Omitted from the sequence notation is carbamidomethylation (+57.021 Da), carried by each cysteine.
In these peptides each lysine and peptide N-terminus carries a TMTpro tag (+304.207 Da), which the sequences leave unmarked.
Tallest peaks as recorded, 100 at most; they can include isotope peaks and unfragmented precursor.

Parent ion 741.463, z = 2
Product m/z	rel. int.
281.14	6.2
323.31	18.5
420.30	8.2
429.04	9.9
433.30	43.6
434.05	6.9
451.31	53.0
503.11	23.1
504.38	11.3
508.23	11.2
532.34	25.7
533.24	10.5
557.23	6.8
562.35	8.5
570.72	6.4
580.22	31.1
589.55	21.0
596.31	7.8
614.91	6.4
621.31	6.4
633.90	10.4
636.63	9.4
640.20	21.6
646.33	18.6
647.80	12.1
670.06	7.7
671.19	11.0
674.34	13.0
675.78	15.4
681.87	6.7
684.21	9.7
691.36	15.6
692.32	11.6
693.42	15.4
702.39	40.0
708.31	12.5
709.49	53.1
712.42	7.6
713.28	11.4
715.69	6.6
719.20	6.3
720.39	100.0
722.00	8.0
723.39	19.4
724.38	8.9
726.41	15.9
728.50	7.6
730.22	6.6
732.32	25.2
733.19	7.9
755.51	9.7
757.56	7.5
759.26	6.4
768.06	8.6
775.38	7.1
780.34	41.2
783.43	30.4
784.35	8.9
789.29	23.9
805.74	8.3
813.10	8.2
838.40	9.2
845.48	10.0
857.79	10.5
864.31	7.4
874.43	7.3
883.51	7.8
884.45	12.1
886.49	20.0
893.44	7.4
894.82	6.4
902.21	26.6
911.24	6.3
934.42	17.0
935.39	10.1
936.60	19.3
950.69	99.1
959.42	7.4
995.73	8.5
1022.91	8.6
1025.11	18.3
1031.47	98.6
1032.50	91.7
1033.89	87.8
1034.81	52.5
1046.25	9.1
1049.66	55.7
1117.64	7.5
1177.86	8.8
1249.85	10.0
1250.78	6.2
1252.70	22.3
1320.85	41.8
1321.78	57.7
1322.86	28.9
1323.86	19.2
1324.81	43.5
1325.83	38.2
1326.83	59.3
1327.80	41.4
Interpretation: QVGISLEK
ID confidence: very high
Modified residues: only the fixed ones
Bonds covered: 7 of 7
From protein: Glucokinase regulatory protein (Gckr, Q91X44)
Protein positions: 319-326
Taxon: Mus musculus
Observed mass: 1480.911 Da
Stretches of unproven order: none
Fragment assignments: b1 433.30; y1 451.31; a2 504.38; b2 532.34; b2 iso1 533.24; y2-H2O 562.35; y2 580.22; b3 589.55; y3 693.42; b4 702.39; p-H2O^2 732.32; y4 780.34; b5 789.29; a6 874.43; b6-H2O 884.45; y5 893.44; y6 950.69; b7 1031.47; y7 1049.66

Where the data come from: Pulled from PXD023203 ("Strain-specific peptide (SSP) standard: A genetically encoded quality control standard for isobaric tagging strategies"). The analysed material came from Mus musculus. The sample: material: liver; mixed channels: liver from 8 mouse strains (129S1/SvImJ, A/J, C57BL/6J, CAST/EiJ, NOD/ShiLtJ, NZO/HlLtJ, PWK/PhJ, WSB/EiJ). Peptides were generated by digestion with trypsin. Measured on Orbitrap Eclipse (CID). Fragment tolerance: 0.5 m/z.